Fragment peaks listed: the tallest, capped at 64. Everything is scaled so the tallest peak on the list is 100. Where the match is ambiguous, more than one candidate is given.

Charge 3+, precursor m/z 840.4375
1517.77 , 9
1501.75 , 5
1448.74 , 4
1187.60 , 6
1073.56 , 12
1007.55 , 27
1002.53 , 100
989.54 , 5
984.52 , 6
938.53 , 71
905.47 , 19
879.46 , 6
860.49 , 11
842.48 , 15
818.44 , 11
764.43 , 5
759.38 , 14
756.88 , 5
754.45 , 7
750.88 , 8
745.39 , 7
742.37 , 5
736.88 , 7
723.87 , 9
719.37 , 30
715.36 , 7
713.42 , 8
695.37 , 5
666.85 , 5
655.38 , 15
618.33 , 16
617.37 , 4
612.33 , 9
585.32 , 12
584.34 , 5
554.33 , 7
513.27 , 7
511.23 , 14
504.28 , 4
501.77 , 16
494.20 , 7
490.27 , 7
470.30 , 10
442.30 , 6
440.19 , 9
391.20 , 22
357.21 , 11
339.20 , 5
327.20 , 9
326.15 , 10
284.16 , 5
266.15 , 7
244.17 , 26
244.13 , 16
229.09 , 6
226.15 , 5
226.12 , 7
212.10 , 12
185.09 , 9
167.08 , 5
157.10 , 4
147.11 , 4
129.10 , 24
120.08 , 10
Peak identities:
ion	m/z
y10	1002.53
y10-64	938.53
y7	719.37
b8	1007.55
y2	244.17
y1-18	129.10
y3	391.20
y9	905.47
y6	618.33
b2	244.13
y10(2+)	501.77
y7-64	655.38
b7-18	842.48
internal PNNNA	511.23
b5	585.32
y11	1073.56
internal PN	212.10
y8	818.44
b3	357.21
b7	860.49
imm F	120.08
internal PNN	326.15
b4	470.30
internal PS	185.09
internal PNNN	440.19
b12(2+)	723.87
y3-64	327.20
b13	1517.77
b13-17(2+)	750.88
b6	713.42
y6-64	554.33
b2-18	226.12
y4	490.27
b12-17(2+)	715.36
y8-64	754.45
internal PSVTGA	513.27
a4	442.30
internal NN	229.09
y10-18	984.52
y12	1187.60
internal PS-18	167.08
b11(2+)	666.85
b5-18(2+)	284.16
b8-18	989.54
y2-18	226.15
b3-18	339.20
y15(2+)	756.88
y1	147.11
b8(2+)	504.28
y15-64	1448.74
internal PS-28	157.10
Candidate peptides:
1. KDLIDKFFPNNNAPSVTGAVM[Oxidation]PK (prob. 99%)
PTMs: oxidation on M21
Chemical formula: C113H179N29O34S
Explained intensity: 89%
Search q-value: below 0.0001

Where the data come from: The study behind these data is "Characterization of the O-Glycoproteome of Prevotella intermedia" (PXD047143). Source organism: Prevotella intermedia ATCC 25611 = DSM 20706. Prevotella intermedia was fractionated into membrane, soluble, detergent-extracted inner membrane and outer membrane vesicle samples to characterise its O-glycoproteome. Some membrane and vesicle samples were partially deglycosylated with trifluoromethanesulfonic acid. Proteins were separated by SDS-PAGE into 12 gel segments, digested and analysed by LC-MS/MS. Sample details: strain: ATCC 25611. The sample was digested using trypsin. Mass spectrometer: Orbitrap Fusion Lumos.